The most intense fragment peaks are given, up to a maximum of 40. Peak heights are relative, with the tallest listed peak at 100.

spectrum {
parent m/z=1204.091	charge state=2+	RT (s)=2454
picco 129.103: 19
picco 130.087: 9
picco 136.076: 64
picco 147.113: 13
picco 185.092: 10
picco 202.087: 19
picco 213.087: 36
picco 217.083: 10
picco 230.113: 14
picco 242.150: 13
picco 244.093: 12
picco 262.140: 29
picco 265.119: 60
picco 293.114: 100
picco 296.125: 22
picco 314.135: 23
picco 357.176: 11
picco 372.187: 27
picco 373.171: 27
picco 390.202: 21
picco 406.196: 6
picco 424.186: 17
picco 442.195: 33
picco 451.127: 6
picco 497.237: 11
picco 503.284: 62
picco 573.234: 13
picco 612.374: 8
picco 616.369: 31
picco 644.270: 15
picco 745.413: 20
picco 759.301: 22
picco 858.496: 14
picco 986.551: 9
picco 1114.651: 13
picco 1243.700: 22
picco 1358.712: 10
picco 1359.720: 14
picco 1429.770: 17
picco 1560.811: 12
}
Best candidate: YEIPDTQMADEKQLEILQDK
Certainty: very high, 99%
Modified residues: none
Chemical formula: C104H167N25O38S
Matched intensity: 91%
Bond coverage: 15 of 19
Taxon: Homo sapiens
Peak labels: y1-H2O at 129.103, y1-NH3 at 130.087, immonium Y at 136.076, y1 at 147.113, int. PD-CO at 185.092, int. PD at 213.087, int. DT at 217.083, int. TQ at 230.113, int. QL at 242.150, int. QD at 244.093, y2 at 262.140, a2 at 265.119, b2 at 293.114, int. PDT-H2O at 296.125, int. PDT at 314.135, int. LQD at 357.176, y3-H2O at 372.187, y3-NH3 at 373.171, y3 at 390.202, b3 at 406.196, int. PDTQ at 442.195, y4 at 503.284, int. PDTQM at 573.234, y5 at 616.369, int. PDTQMA at 644.270, y6 at 745.413, y7 at 858.496, y8 at 986.551, y9 at 1114.651, y10 at 1243.700, y11 at 1358.712, y11 isotope at 1359.720, y12 at 1429.770, y13 at 1560.811

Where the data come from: The sample comes from Homo sapiens. Proteins were digested with trypsin. The fragments were produced by HCD.